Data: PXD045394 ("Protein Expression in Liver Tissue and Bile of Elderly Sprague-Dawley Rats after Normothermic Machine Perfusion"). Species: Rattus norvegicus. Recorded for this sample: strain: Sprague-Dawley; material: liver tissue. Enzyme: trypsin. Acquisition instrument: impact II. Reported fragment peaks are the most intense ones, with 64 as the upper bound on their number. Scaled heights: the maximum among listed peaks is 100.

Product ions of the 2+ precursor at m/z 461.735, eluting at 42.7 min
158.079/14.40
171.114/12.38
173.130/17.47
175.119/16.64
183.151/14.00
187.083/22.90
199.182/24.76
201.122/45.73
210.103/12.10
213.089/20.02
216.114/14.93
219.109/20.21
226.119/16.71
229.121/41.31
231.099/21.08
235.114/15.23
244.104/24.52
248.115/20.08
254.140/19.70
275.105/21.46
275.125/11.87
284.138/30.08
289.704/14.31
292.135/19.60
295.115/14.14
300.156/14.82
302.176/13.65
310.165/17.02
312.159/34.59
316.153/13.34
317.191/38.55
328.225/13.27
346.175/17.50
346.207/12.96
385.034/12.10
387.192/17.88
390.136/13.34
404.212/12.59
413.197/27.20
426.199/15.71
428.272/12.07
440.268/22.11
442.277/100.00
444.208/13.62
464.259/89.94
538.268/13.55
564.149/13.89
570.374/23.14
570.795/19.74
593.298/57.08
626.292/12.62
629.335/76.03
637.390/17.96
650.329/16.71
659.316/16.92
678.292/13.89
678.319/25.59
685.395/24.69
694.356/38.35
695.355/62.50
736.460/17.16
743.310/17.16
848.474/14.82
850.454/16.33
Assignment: DLTEFAAR, 0.99
Chemical formula: C40H63N11O14
Explained intensity: 26%
Cleavages seen: 5 of 7
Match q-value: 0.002
Protein match: 3-ketoacyl-CoA thiolase, mitochondrial (Acaa2, P13437)
Observed mass: 921.455 Da
Termini: one end was not made by the enzyme
Order not fixed by the main ion series: D1-L2
Ions assigned: 175.12 y1 | 201.12 a2 | 229.12 b2 | 302.18 a3 | 312.16 b3-H2O | 317.19 y3 | 464.26 y4 | 593.30 y5 | 659.32 b6-H2O | 694.36 y6